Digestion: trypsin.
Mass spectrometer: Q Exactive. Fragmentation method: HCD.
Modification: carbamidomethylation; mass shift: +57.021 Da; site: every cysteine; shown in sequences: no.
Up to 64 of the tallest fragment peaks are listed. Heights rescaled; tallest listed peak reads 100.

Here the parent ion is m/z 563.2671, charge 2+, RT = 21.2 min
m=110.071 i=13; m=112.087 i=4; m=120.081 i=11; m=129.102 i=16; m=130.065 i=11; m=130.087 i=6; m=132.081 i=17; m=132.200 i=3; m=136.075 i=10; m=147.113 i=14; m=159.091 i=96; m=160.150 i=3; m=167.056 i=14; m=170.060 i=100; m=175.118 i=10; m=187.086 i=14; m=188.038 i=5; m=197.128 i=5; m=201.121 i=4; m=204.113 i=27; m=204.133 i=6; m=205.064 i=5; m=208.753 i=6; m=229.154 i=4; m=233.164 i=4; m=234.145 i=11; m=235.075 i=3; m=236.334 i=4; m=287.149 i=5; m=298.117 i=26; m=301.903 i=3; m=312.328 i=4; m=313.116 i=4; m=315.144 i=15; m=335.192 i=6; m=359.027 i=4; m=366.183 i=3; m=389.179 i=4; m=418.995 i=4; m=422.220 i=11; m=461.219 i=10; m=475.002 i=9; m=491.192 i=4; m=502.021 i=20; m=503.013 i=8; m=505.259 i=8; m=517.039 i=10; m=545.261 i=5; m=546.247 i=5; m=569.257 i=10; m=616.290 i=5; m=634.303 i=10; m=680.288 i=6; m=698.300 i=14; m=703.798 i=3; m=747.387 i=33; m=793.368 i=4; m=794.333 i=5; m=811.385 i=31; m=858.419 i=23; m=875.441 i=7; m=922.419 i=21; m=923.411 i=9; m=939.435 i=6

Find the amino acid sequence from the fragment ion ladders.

The 2+ precursor ion, m/z 563.2671, has neutral mass 1124.520 Da.

y series, C-terminal end first, starting from the mass of water plus a proton (19.018):
y1 147.113: +128.095 = K
y2 234.145: +87.032 = S
y3 335.192: +101.047 = T
y4 422.220: +87.028 = S
y5 569.257: +147.037 = M(+15.99)
y6 698.300: +129.043 = E
y7 811.385: +113.085 = L/I
y8 939.435: +128.050 = Q
From the final y ion to the full peptide (MH+): 186.09 = W

The sequence assigned to this spectrum is WQIEM(ox)STSK, and its computed mass is 1124.517 Da. The mass differences alone cannot distinguish L from I.

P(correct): 99%
Annotated peaks:
y(1)-H2O	129.102
y(1)-NH3	130.087
y(1)	147.113
W immonium	159.091
y(2)	234.145
a(2)	287.149
b(2)-NH3	298.117
b(2)	315.144
y(3)	335.192
y(4)	422.220
y(8)-H2O 2+	461.219
y(5)-CH4SO	505.259
y(5)	569.257
y(6)-CH4SO	634.303
y(6)-H2O	680.288
y(6)	698.300
y(7)-CH4SO	747.387
y(7)-H2O	793.368
y(7)	811.385
y(8)-CH4SO	875.441
y(8)-NH3	922.419
y(8)	939.435